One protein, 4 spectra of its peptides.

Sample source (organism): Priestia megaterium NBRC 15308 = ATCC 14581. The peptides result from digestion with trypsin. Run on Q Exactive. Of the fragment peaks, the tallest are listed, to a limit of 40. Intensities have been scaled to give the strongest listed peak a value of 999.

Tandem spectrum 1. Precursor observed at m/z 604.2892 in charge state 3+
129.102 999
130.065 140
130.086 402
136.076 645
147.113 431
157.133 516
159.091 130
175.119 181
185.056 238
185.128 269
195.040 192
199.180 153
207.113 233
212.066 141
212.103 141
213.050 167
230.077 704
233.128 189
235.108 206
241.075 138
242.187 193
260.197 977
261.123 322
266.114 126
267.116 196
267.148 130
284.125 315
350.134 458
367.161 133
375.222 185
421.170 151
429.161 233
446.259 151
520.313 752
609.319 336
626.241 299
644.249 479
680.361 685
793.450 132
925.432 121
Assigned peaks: [(147.113, "y1 +K"), (260.197, "y2 +L"), (375.222, "y3 +D"), (446.259, "y4 +A"), (609.319, "y5 +Y"), (680.361, "y6 +A"), (793.450, "y7 +I"), (212.103, "b2 +NP"), (644.249, "b6"), (129.102, "y1-H2O"), (130.086, "y1-NH3"), (242.187, "y2-H2O"), (626.241, "b6-H2O"), (350.134, "internal YAD"), (421.170, "internal AYAD"), (429.161, "internal PDTD"), (136.076, "immonium Y")]
Assignment: NPDTDTICSAIAYADLK
Posterior probability: 99%

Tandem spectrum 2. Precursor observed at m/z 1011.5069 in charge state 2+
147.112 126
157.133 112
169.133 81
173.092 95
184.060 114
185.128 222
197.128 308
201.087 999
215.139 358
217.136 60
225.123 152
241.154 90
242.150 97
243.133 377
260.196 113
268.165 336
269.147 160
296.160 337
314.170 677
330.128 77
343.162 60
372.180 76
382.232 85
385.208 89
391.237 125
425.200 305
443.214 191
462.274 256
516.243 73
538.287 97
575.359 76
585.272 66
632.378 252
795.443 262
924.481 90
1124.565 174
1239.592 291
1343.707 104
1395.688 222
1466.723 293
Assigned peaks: [(147.112, "y1 +K"), (260.196, "y2 +L"), (391.237, "y3 +M"), (462.274, "y4 +A"), (575.359, "y5 +L"), (632.378, "y6 +G"), (795.443, "y7 +Y"), (924.481, "y8 +E"), (1124.565, "y10 +AE"), (1239.592, "y11 +D"), (1395.688, "y13 +GV"), (1466.723, "y14 +A"), (243.133, "b2 +EL"), (314.170, "b3 +A"), (443.214, "b4 +E"), (225.123, "b2-H2O"), (296.160, "b3-H2O"), (425.200, "b4-H2O"), (538.287, "b5-H2O"), (215.139, "a2"), (157.133, "internal LA-CO"), (173.092, "internal AE-CO"), (185.128, "internal LA"), (201.087, "internal AE"), (242.150, "internal IAG"), (330.128, "internal AEE"), (343.162, "internal AGVD"), (385.208, "internal AEIA")]
Assignment: ELAEIAGVDAEEYGLAMLK
Posterior probability: 99%

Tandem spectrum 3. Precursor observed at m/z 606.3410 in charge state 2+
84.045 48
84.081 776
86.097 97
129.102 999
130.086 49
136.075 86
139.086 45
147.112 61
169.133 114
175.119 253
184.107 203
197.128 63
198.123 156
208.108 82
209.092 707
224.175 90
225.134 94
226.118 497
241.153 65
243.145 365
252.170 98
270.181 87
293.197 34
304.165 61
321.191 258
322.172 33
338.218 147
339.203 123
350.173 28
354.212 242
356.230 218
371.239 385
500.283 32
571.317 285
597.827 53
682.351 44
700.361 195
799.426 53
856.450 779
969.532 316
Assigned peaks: [(175.119, "y1 +R"), (371.239, "y3 +PV"), (500.283, "y4 +E"), (571.317, "y5 +A"), (700.361, "y6 +E"), (799.426, "y7 +V"), (856.450, "y8 +G"), (969.532, "y9 +L"), (243.145, "b2 +NK"), (356.230, "b3 +L"), (354.212, "y3-NH3"), (682.351, "y6-H2O"), (225.134, "b2-H2O"), (226.118, "b2-NH3"), (338.218, "b3-H2O"), (339.203, "b3-NH3"), (597.827, "p-NH3^2"), (169.133, "internal PV-CO"), (197.128, "internal PV"), (270.181, "internal LGV"), (84.045, "immonium E-H2O"), (84.081, "immonium K-NH3"), (86.097, "immonium L/I")]
Assignment: NKLGVEAEPVR
Posterior probability: 99%

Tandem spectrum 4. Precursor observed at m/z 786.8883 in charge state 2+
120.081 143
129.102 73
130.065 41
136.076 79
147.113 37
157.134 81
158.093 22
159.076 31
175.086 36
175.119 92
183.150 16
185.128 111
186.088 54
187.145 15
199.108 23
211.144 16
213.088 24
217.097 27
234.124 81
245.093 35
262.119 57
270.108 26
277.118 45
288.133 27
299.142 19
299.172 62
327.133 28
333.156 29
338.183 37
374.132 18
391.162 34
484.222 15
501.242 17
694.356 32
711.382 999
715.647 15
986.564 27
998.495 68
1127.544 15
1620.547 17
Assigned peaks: [(175.119, "y1 +R"), (338.183, "y2 +Y"), (501.242, "y3 +Y"), (711.382, "y5 +PL"), (998.495, "y8 +TAD"), (1127.544, "y9 +E"), (185.128, "b2 +IA"), (299.172, "b3 +N"), (158.093, "y1-NH3"), (484.222, "y3-NH3"), (694.356, "y5-NH3"), (157.134, "a2"), (183.150, "internal PL-CO"), (186.088, "internal AN"), (211.144, "internal PL"), (213.088, "internal DP"), (234.124, "internal NF-CO"), (262.119, "internal NF"), (277.118, "internal FE"), (327.133, "internal YY"), (333.156, "internal ANF"), (391.162, "internal NFE"), (120.081, "immonium F"), (136.076, "immonium Y")]
Assignment: IANFETADPLYYR
Posterior probability: 99%

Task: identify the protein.
Probable manganese-dependent inorganic pyrophosphatase (ppaC, A0A0B6AIG3).

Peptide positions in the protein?
NPDTDTICSAIAYADLK (11-27), NKLGVEAEPVR (28-38), IANFETADPLYYR (100-112), ELAEIAGVDAEEYGLAMLK (168-186).

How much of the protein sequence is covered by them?
They cover 19% of the protein, 60 of its 308 residues.